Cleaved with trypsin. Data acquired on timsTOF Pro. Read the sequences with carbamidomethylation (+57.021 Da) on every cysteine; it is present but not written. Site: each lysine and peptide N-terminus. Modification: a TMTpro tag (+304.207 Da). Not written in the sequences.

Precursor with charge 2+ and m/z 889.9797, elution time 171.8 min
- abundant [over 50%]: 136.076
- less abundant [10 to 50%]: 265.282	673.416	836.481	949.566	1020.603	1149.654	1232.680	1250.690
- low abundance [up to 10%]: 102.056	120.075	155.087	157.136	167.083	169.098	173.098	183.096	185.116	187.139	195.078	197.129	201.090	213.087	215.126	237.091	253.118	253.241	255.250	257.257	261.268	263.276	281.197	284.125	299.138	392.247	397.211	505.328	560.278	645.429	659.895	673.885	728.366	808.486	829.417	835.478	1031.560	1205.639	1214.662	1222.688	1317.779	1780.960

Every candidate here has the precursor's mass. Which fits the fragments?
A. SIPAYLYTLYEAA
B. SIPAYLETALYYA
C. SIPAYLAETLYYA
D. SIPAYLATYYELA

C. b and y ions matched: 5 for A, 7 for B, 9 for C and 6 for D.

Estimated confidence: 99%
Ions assigned:
102.056 imm. E
136.076 imm. Y
169.098 int(PA)
253.118 y(2)
392.247 b(1)
505.328 b(2)
645.429 a(4)
673.416 b(4)
808.486 a(5)
836.481 b(5)
949.566 b(6)
1020.603 b(7)
1149.654 b(8)
1232.680 b(9)-H2O
1250.690 b(9)